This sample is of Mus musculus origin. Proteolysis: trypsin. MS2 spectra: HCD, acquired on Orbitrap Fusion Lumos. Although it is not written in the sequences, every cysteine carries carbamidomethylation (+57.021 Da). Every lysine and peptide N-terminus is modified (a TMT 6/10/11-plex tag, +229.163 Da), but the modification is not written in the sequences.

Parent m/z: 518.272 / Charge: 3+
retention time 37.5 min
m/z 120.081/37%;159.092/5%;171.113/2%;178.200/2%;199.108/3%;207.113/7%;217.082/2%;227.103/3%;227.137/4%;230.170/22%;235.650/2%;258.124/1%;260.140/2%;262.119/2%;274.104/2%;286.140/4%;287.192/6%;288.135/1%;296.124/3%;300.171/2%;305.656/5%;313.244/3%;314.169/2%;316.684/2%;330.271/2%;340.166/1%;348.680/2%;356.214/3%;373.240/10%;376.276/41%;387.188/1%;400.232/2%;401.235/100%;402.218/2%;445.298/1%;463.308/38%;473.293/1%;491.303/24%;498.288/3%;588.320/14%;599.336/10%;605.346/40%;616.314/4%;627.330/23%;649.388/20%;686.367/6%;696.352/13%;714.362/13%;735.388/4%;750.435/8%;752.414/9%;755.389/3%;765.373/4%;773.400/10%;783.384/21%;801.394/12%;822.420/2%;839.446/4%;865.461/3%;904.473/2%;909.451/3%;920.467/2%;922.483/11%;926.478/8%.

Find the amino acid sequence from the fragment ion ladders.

With a charge of 3+, the precursor at m/z 518.272 amounts to 1551.794 Da as a neutral molecule.

y ions: C-terminus first, starting mass water plus a proton (19.018):
y1 376.276: +357.258 = K(+229.16)
y2 491.303: +115.027 = D
y3 605.346: +114.043 = N
y4 752.414: +147.068 = F
y5 839.446: +87.032 = S
y6 926.478: +87.032 = S
The gap from the last y ion to the whole peptide (MH+) is 626.32, which corresponds to a gap of unknown composition

The b-ion series, read from the N-terminus, with a start of 1.007 (one proton):
b1 287.192: +286.185 = G with the terminal +229.16
b2 401.235: +114.043 = N
b3 498.288: +97.053 = P
b4 627.330: +129.042 = E
b5 714.362: +87.032 = S
b6 801.394: +87.032 = S

The peptide in the match is GNPESSFNDK, at 1551.793 Da by calculation.

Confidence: 99%
Assigned peaks:
  376.276 y1
  491.303 y2
  605.346 y3
  752.414 y4
  839.446 y5
  926.478 y6
  287.192 b1
  401.235 b2
  498.288 b3
  627.330 b4
  714.362 b5
  801.394 b6
  473.293 y2-H2O
  588.320 y3-NH3
  735.388 y4-NH3
  822.420 y5-NH3
  909.451 y6-NH3
  696.352 b5-H2O
  783.384 b6-H2O
  373.240 a2
  599.336 a4
  686.367 a5
  773.400 a6
  199.108 internal-PE-CO
  217.082 internal-ES
  227.103 internal-PE
  262.119 internal-FN
  120.081 immonium F
  230.170 intact tag